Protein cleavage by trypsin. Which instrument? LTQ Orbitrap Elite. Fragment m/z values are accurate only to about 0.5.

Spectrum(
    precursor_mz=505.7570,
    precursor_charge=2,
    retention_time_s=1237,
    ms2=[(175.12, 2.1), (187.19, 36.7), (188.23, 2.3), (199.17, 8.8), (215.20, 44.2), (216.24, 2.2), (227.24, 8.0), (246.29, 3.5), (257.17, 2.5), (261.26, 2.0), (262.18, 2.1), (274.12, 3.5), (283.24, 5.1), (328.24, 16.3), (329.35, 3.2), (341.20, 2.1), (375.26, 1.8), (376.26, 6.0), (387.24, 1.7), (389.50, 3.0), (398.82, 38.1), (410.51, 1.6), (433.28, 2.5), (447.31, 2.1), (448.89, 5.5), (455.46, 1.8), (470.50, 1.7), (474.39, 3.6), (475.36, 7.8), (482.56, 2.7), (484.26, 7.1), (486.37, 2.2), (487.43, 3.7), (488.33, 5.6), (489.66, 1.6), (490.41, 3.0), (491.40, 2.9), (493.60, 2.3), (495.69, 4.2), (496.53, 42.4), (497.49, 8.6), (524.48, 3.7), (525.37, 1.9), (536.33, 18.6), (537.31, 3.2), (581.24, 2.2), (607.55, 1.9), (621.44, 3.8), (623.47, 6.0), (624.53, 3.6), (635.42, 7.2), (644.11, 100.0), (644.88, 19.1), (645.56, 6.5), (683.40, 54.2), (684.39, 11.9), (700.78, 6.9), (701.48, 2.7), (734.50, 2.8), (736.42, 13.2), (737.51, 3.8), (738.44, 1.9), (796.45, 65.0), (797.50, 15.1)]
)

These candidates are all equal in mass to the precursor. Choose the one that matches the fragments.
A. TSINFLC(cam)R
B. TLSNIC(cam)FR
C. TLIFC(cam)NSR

Answer C: TLIFC(cam)NSR. Matching the b and y ions to the spectrum gives 2 for A, 6 for B and 12 for C.

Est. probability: 0.99
Peak identities: y1 at 175.12 | a2 at 187.19 | b2 at 215.20 | y2 at 262.18 | b3 at 328.24 | y3 at 376.26 | y6 2+ at 398.82 | b4 at 475.36 | precursor-H2O 2+ at 496.53 | y4 at 536.33 | y4 13C at 537.31 | b5 at 635.42 | y5 at 683.40 | y5 13C at 684.39 | y6 at 796.45 | y6 13C at 797.50